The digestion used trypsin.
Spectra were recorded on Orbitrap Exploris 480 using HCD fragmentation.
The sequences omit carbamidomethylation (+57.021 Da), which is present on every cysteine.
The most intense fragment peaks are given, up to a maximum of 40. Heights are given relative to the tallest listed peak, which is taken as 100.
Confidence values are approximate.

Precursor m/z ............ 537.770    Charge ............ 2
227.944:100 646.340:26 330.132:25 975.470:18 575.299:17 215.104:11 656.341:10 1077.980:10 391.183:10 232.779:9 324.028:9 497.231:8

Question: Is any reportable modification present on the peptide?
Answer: Nope.

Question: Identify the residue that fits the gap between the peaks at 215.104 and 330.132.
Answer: Subtraction gives 115.028, which matches the residue mass of aspartate (D) (115.027).

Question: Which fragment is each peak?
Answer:
* 391.183 = y3+
* 575.299 = y5+
* 646.340 = y6+
* 975.470 = y9+
* 215.104 = b2+
* 330.132 = b3+

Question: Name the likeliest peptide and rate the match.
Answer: VDDVAALDEK, confident, 99%

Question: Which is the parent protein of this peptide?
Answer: Alpha-1,4 glucan phosphorylase (GW7_00231, G5BLN4, Heterocephalus glaber), residues 721 to 730; the same sequence is also encoded elsewhere (other genes: 1).

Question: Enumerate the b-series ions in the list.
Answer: b2 and b3.